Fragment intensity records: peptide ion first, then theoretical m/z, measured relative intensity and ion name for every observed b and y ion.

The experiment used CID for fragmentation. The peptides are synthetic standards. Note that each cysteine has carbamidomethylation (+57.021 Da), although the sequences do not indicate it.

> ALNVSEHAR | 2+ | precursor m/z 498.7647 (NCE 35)
(599.290,100) "y5"
(406.704,73) "y7^2"
(812.401,38) "y7"
(698.358,27) "y6"
(299.171,25) "b3"
(398.240,17) "b4"
(512.258,15) "y4"
(463.246,15) "y8^2"
(383.215,14) "y3"
(185.128,9) "b2"
(751.373,6) "b7"
(822.410,6) "b8"
(246.156,5) "y2"
(300.148,4) "y5^2"
(485.272,3) "b5"
(175.119,3) "y1"
(614.314,2) "b6"
(349.683,1) "y6^2"
(411.709,1) "b8^2"
(925.485,1) "y8"
(376.190,1) "b7^2"

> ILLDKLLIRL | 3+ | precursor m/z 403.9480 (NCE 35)
(492.334,100) "y8^2"
(548.876,22) "y9^2"
(227.175,11) "b2"
(435.792,3) "y7^2"
(514.371,2) "y4"
(288.203,2) "y2"
(378.279,1) "y6^2"
(314.231,1) "y5^2"
(583.381,1) "b5"
(539.871,1) "b9^2"
(696.465,1) "b6"
(627.455,1) "y5"
(348.736,1) "b6^2"
(340.259,1) "b3"
(257.689,1) "y4^2"
(132.102,1) "y1"
(455.286,1) "b4"
(201.147,1) "y3^2"
(292.194,1) "b5^2"
(809.549,1) "b7"
(401.287,1) "y3"
(870.577,1) "y7"
(405.278,1) "b7^2"
(755.550,1) "y6"
(922.634,1) "b8"

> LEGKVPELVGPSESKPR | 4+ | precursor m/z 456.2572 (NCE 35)
(527.298,100) "y15^3"
(527.319,100) "b5"
(570.312,35) "y16^3"
(429.227,29) "y8^2"
(648.351,25) "y12^2"
(478.762,19) "y9^2"
(535.304,13) "y10^2"
(433.753,10) "b8^2"
(243.134,9) "b2"
(697.886,7) "y13^2"
(432.570,6) "y12^3"
(400.219,6) "y11^3"
(400.267,6) "y3"
(400.717,6) "y7^2"
(428.250,5) "b4"
(244.153,4) "y4^2"
(377.211,3) "b7^2"
(753.414,3) "b7"
(483.287,3) "b9^2"
(357.205,3) "y10^3"
(599.825,3) "y11^2"
(866.498,3) "b8"
(267.480,2) "y7^3"
(272.172,2) "y2"
(319.510,2) "y9^3"
(624.372,2) "b6"
(508.291,2) "y14^3"
(487.299,2) "y4"
(616.341,2) "y5"
(560.324,2) "b11^2"
(549.970,2) "b16^3"
(175.119,1) "y1"
(286.487,1) "y8^3"
(668.361,1) "b13^2"
(465.593,1) "y13^3"
(857.448,1) "y8"
(352.190,1) "y6^2"
(603.840,1) "b12^2"
(800.426,1) "y7"
(300.155,1) "b3"
(711.877,1) "b14^2"
(703.373,1) "y6"
(235.129,1) "y6^3"
(308.674,1) "y5^2"
(775.925,1) "b15^2"
(965.567,1) "b9"
(790.444,1) "y15^2"
(264.163,1) "b5^2"
(956.516,1) "y9"
(824.451,1) "b16^2"
(761.933,1) "y14^2"
(206.119,1) "y5^3"
(1022.588,1) "b10"
(134.094,1) "y3^3"
(1069.600,1) "y10"
(1198.643,1) "y11"
(163.104,1) "y4^3"

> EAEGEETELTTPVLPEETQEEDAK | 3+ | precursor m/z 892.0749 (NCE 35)
(588.257,100) "y10^2"
(1175.506,52) "y10"
(645.236,31) "b6"
(742.859,20) "y13^2"
(1499.711,19) "b14"
(333.177,14) "y3"
(1190.506,13) "b11"
(1089.458,12) "b10"
(820.368,11) "y7"
(875.326,10) "b8"
(1237.569,10) "y22^2"
(1387.659,8) "y12"
(1386.627,8) "b13"
(1288.590,6) "y11"
(719.321,5) "y6"
(694.333,5) "y12^2"
(949.411,5) "y8"
(746.284,5) "b7"
(591.262,5) "y5"
(1078.453,4) "y9"
(900.449,3) "y16^2"
(462.219,3) "y4"
(1484.712,3) "y13"
(988.411,3) "b9"
(516.194,2) "b5"
(964.970,1) "y17^2"
(330.130,1) "b3"
(387.151,1) "b4"
(360.164,1) "y6^2"
(296.135,1) "y5^2"
(1273.087,1) "y23^2"

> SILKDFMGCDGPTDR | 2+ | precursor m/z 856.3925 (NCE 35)
(545.268,100) "y5"
(1167.517,74) "b10"
(1270.483,65) "y11"
(756.334,53) "y13^2"
(877.347,45) "y8"
(1155.456,42) "y10"
(699.792,33) "y12^2"
(1008.387,28) "y9"
(835.438,16) "b7"
(557.329,16) "b5"
(1537.666,14) "b14"
(1398.578,12) "y12"
(820.325,11) "y7"
(704.398,11) "b6"
(660.295,10) "y6"
(1052.490,5) "b9"
(812.877,5) "y14^2"
(635.745,4) "y11^2"
(1224.539,4) "b11"
(488.246,4) "y4"
(661.299,3) "b12^2"
(1511.662,3) "y13"
(892.460,3) "b8"
(314.207,2) "b3"
(442.302,2) "b4"
(391.194,2) "y3"
(769.337,1) "b14^2"
(1422.639,1) "b13"
(578.232,1) "y10^2"
(1321.592,1) "b12"
(290.146,1) "y2"
(439.177,1) "y8^2"
(418.223,1) "b7^2"

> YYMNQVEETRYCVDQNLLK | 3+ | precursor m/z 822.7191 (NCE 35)
(1004.991,100) "y16^2"
(883.941,68) "y14^2"
(834.406,57) "y13^2"
(947.970,31) "y15^2"
(705.364,26) "y11^2"
(1152.572,24) "y9"
(769.885,23) "y12^2"
(327.134,19) "b2"
(654.840,15) "y10^2"
(730.409,14) "y6"
(1152.043,12) "y18^2"
(700.276,11) "b5"
(799.344,10) "b6"
(615.382,10) "y5"
(926.387,7) "b14^2"
(657.793,7) "b10^2"
(989.508,6) "y8"
(1160.522,6) "b18^2"
(1103.980,5) "b17^2"
(739.324,4) "b11^2"
(928.387,4) "b7"
(572.217,4) "b4"
(1047.438,4) "b16^2"
(990.417,4) "b15^2"
(829.478,3) "y7"
(1057.430,3) "b8"
(458.174,3) "b3"
(487.324,3) "y4"
(1158.477,2) "b9"
(868.874,2) "b13^2"
(373.281,1) "y3"
(244.166,1) "y4^2"
(260.197,1) "y2"
(308.195,1) "y5^2"
(495.258,1) "y8^2"
(576.790,1) "y9^2"
(1314.578,1) "b10"
(1477.642,1) "b11"
(415.243,1) "y7^2"
(1538.763,1) "y12"

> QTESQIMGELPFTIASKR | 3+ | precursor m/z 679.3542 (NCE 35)
(731.908,100) "y13^2"
(919.536,58) "y8"
(609.846,47) "y11^2"
(460.272,42) "y8^2"
(903.975,35) "y16^2"
(795.937,24) "y14^2"
(516.814,18) "y9^2"
(839.453,15) "y15^2"
(461.283,12) "y4"
(818.371,11) "b7"
(954.498,9) "y17^2"
(581.335,8) "y10^2"
(574.247,8) "b5"
(574.367,8) "y5"
(822.483,7) "y7"
(675.366,6) "y12^2"
(675.415,6) "y6"
(390.246,5) "y3"
(1032.620,2) "y9"
(338.211,2) "y6^2"
(1004.435,2) "b9"
(1218.684,2) "y11"
(230.114,2) "b2"
(875.393,2) "b8"
(931.472,2) "b17^2"
(446.188,2) "b4"
(359.156,1) "b3"
(1117.519,1) "b10"
(303.214,1) "y2"
(687.331,1) "b6"
(231.145,1) "y4^2"
(1161.663,1) "y10"
(1349.725,1) "y12"
(1214.572,1) "b11"

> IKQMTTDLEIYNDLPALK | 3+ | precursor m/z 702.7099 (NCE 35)
(428.287,100) "y4"
(933.504,80) "y8"
(770.441,75) "y7"
(839.921,58) "b14^2"
(980.508,46) "b17^2"
(783.379,44) "b13^2"
(1060.534,38) "b9"
(656.398,37) "y6"
(587.313,36) "b10^2"
(467.256,31) "y8^2"
(530.771,26) "b9^2"
(523.798,23) "y9^2"
(541.371,23) "y5"
(1046.588,20) "y9"
(1173.618,19) "b10"
(588.319,17) "y10^2"
(668.844,15) "b11^2"
(932.972,15) "y16^2"
(923.966,11) "b16^2"
(931.492,10) "b8"
(1175.631,10) "y10"
(725.866,10) "b12^2"
(818.408,7) "b7"
(602.333,7) "b5"
(644.861,6) "y11^2"
(752.898,5) "y13^2"
(385.724,4) "y7^2"
(260.197,4) "y2"
(501.285,4) "b4"
(331.234,4) "y3"
(803.422,4) "y14^2"
(242.186,3) "b2"
(888.448,3) "b15^2"
(466.250,2) "b8^2"
(1336.682,2) "b11"
(409.707,2) "b7^2"
(370.245,1) "b3"
(997.019,1) "y17^2"
(1678.836,1) "b14"
(271.189,1) "y5^2"
(1288.715,1) "y11"
(703.381,1) "b6"
(702.374,1) "y12^2"
(1605.837,1) "y14"
(251.146,1) "b4^2"
(1565.752,1) "b13"

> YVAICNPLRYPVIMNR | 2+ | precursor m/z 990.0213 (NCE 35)
(729.408,100) "y6"
(1087.572,73) "b9"
(892.471,63) "y7"
(1804.924,43) "b15"
(858.955,43) "y14^2"
(1559.840,37) "b13"
(1250.635,33) "b10"
(1446.756,31) "b12"
(629.858,30) "y10^2"
(823.437,30) "y13^2"
(533.286,17) "y4"
(1258.709,17) "y10"
(818.387,16) "b7"
(420.202,15) "y3"
(908.490,15) "y15^2"
(632.355,15) "y5"
(721.334,14) "b6"
(686.880,13) "y11^2"
(625.821,11) "b10^2"
(1690.881,8) "b14"
(334.176,8) "b3"
(447.260,8) "b4"
(1048.572,6) "y8"
(931.471,5) "b8"
(544.289,5) "b9^2"
(780.424,5) "b13^2"
(674.348,4) "b11^2"
(1716.904,4) "y14"
(766.895,4) "y12^2"
(1161.656,3) "y9"
(581.332,3) "y9^2"
(607.291,2) "b5"

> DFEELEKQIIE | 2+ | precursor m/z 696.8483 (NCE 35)
(623.322,100) "b10^2"
(1132.552,62) "b9"
(566.780,59) "b9^2"
(1019.468,16) "b8"
(261.145,12) "y2"
(510.238,8) "b8^2"
(763.314,7) "b6"
(1245.636,7) "b10"
(630.382,6) "y5"
(759.425,4) "y6"
(634.272,4) "b5"
(891.409,2) "b7"
(872.509,2) "y7"
(502.287,2) "y4"
(521.188,2) "b4"
(1001.551,2) "y8"
(565.801,1) "y9^2"
(374.229,1) "y3"
(392.145,1) "b3"
(639.335,1) "y10^2"
(263.103,1) "b2"
(501.279,1) "y8^2"
(1130.594,1) "y9"
(446.208,1) "b7^2"
(380.216,1) "y6^2"